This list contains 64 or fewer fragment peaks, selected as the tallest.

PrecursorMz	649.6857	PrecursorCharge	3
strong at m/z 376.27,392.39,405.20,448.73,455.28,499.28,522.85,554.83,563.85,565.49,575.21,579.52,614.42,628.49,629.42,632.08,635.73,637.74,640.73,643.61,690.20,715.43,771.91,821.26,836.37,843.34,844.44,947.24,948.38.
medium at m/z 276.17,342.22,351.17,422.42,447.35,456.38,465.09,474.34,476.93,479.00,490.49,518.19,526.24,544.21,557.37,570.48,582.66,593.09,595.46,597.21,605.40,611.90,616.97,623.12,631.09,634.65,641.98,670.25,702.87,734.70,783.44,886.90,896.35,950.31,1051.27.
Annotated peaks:
276.17: y_2 +TR
405.20: y_3 +E
518.19: y_4 +L
575.21: y_5 +G
690.20: y_6 +D
821.26: y_7 +M
950.31: y_8 +E
1051.27: y_9 +T
526.24: y_9++
582.66: y_10++ +L
670.25: b_4
783.44: b_5 +L
896.35: b_6 +L
499.28: b_7++ +T
563.85: b_8++ +E
629.42: b_9++ +M
715.43: b_11++ +DG
771.91: b_12++ +L
836.37: b_13++ +E
886.90: b_14++ +T
554.83: b_8-H2O++
643.61: p-H2O+++
ID: (+229.16)-VVNQLLTEMDGLETR
Conf.: secure
Matched intensity: 39%
Bonds covered: 11 of 14
Protein match: Nuclear valosin-containing protein-like (Nvl, Q9DBY8)
Protein positions: 700-714

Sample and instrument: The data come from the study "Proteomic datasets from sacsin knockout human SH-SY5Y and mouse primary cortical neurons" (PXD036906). The sample originates from Mus musculus. Digestion enzyme: trypsin. Which fragmentation method? CID. Fragments were measured at unit resolution, so match them within 0.5 m/z.